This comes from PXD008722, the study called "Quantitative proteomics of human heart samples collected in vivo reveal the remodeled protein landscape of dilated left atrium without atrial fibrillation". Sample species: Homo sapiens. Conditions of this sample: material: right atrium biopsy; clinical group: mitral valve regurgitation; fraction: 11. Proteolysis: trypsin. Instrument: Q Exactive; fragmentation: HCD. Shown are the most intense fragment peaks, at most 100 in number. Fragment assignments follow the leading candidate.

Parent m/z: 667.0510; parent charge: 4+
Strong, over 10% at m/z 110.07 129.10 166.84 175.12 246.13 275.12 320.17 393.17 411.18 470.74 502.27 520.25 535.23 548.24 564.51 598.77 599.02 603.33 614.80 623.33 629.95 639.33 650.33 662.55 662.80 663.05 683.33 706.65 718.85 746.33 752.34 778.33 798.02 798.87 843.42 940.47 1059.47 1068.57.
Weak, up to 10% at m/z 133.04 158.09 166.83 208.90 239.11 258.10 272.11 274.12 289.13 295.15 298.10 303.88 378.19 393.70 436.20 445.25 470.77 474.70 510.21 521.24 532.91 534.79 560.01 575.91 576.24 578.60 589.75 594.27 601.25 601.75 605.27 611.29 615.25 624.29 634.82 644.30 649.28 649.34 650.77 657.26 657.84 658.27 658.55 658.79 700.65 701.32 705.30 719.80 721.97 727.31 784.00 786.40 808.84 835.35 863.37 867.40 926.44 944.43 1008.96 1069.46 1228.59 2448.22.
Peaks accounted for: y(1) +R at 175.12, y(4) +QAA at 445.25, y(5) +G at 502.27, y(6) +H at 639.33, y(6) 2+ at 320.17, y(7) +F at 786.40, y(7) 2+ at 393.70, y(8) +G at 843.42, y(9) +P at 940.47, y(9) 2+ at 470.74, y(10) +K at 1068.57, y(10) 2+ at 534.79, y(11) +C(+57.02) at 1228.59, y(11) 2+ at 614.80, y(12) 2+ +H at 683.33, y(13) 2+ +A at 718.85, y(14) 2+ +C(+57.02) at 798.87, y(14) 3+ at 532.91, y(15) 2+ +H at 867.40, y(15) 3+ at 578.60, y(17) 2+ +GP at 944.43, y(17) 3+ at 629.95, y(18) 2+ +E at 1008.96, y(19) 2+ +T at 1059.47, y(19) 3+ at 706.65, y(20) 3+ +H at 752.34, y(20) 4+ at 564.51, y(21) 3+ +H at 798.02, y(21) 4+ at 598.77, b(2) +C(+57.02)L at 274.12, b(3) +H at 411.18, b(4) +H at 548.24, b(5) +T at 649.28, b(6) +E at 778.33, b(7) +G at 835.35, b(9) +PH at 1069.46, b(9) 2+ at 535.23, b(10) 2+ +C(+57.02) at 615.25, b(11) 2+ +A at 650.77, b(14) 2+ +HC(+57.02)K at 863.37, b(14) 3+ at 575.91, b(18) 3+ at 721.97, y(1)-NH3 at 158.09, b(3)-H2O at 393.17, a(1) at 133.04, a(2) at 246.13, a(4) at 520.25, p-H2O 4+ at 662.55, p-NH3 4+ at 662.80, HT internal at 239.11, HH internal at 275.12, C(+57.02)K internal at 289.13, HC(+57.02) internal at 298.10, PGFHGQ internal at 624.29, immonium H at 110.07, y(21) 4+ iso1 at 599.02, p-NH3 4+ iso1 at 663.05
Interpretation: C(+57.02)LHHTEGPHC(+57.02)AHC(+57.02)KPGFHGQAAR
P(correct): 99%
PTMs: carbamidomethylation on C1, carbamidomethylation on C10 and carbamidomethylation on C13 | Chemical formula: C111H165N41O31S3 | Calculated mass: 2664.1757 Da | Explained intensity: 79% | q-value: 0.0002 | Protein match: Laminin subunit beta-2 (LAMB2, P55268) | Residues the ladder does not order: C1-L2, Q20-A22